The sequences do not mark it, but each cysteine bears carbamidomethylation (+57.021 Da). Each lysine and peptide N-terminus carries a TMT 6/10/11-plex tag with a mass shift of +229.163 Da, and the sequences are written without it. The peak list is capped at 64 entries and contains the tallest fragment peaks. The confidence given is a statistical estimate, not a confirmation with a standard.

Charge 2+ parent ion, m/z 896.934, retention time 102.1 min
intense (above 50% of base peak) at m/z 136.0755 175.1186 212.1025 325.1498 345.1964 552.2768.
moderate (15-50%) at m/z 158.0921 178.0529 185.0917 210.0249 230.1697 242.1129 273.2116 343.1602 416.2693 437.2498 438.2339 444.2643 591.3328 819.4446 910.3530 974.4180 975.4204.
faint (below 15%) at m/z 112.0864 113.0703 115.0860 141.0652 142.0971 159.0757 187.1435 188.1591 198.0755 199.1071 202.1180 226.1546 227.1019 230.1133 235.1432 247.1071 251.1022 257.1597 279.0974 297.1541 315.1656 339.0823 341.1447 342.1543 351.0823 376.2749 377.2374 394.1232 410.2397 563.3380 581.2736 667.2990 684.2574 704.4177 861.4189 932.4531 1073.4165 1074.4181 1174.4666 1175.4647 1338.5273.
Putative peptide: DVFLN(+0.98)GSYN(+0.98)DYVR (prob. 99%)
Mods: deamidation on N5 and deamidation on N9 | Molecular formula: C78[13C]4H118N17[15N]O27 | Theoretical neutral mass: 1791.8518 Da | Explained intensity: 43% | Protein: YTH domain-containing protein 1 (YTHDC1, Q96MU7) | Observed mass: 1791.853 Da
What each peak is:
345.1964 b1
175.1186 y1
136.0755 immonium Y
552.2768 y4
437.2498 y3
230.1697 whole tag
444.2643 b2
591.3328 b3
416.2693 a2
158.0921 y1-NH3
974.4180 y8
819.4446 b5
563.3380 a3
704.4177 b4
257.1597 y2-NH3
394.1232 int YN(+0.98)D
667.2990 y5
112.0864 immonium R-NH3

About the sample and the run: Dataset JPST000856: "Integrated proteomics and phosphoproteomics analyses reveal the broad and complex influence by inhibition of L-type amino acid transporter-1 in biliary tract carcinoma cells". Taxon: Homo sapiens. Digestion of the proteins employed trypsin. MS used: Q Exactive.